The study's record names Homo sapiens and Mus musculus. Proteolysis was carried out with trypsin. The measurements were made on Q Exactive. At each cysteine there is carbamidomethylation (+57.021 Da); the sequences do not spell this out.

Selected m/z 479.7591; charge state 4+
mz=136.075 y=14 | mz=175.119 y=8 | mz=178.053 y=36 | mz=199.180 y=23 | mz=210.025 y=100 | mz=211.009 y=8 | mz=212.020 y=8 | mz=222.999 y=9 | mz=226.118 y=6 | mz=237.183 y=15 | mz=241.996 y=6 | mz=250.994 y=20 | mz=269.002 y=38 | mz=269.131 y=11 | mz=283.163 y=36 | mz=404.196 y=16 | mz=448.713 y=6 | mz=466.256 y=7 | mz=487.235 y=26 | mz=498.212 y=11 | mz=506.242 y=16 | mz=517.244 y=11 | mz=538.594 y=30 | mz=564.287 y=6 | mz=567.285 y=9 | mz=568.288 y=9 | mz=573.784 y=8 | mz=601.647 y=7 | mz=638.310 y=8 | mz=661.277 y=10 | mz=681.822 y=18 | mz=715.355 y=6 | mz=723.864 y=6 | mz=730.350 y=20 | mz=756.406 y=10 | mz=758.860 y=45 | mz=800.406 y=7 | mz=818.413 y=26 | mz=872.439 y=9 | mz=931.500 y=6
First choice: LLDKDTGELLGEYKGHK
Estimated probability: 90%
Not ruled out: n/a
Modifications: none; Elemental formula: C85H138N22O28; Precursor error: +1.1 ppm; Matched intensity: 16%; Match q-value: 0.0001; Residues the ladder does not order: L2-K4, D5-E8, G11-K17
Matched peaks:
y7: 818.413
a2: 199.180
Y immonium: 136.075
b8: 872.439
y8++: 466.256
y16+++: 601.647
y7-H2O: 800.406
y8: 931.500
y13++: 723.864